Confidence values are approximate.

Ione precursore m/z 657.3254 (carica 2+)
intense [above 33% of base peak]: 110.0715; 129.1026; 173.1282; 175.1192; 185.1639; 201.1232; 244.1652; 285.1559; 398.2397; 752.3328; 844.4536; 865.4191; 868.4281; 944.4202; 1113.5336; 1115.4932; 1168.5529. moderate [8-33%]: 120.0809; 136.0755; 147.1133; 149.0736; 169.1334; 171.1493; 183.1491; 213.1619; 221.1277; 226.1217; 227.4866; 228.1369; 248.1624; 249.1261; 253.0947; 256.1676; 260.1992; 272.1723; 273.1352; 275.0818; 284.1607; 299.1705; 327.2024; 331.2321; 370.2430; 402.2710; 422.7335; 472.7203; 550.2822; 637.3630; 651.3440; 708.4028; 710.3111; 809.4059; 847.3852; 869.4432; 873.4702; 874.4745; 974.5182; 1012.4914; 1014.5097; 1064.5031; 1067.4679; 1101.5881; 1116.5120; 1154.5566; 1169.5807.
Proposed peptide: SITFLSQC(+57.02)TTR 99%
Modifications: carbamidomethylation on C8
Monoisotopic mass: 1312.6445 Da
Explained intensity: 23%
Bonds covered: 5 of 10
Order taken from the database: S1-I2, S6-T10
Fragment matches: F immonium = 120.0809; a2 = 173.1282; y1 = 175.1192; b2 = 201.1232; b3-H2O = 284.1607; y6 = 752.3328; y7 = 865.4191; y8 = 1012.4914; y9 = 1113.5336

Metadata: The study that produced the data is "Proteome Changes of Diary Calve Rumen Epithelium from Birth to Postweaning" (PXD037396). This one is from Bos taurus. Digestion was done with trypsin. Recorded with HCD fragmentation (instrument: Q Exactive HF).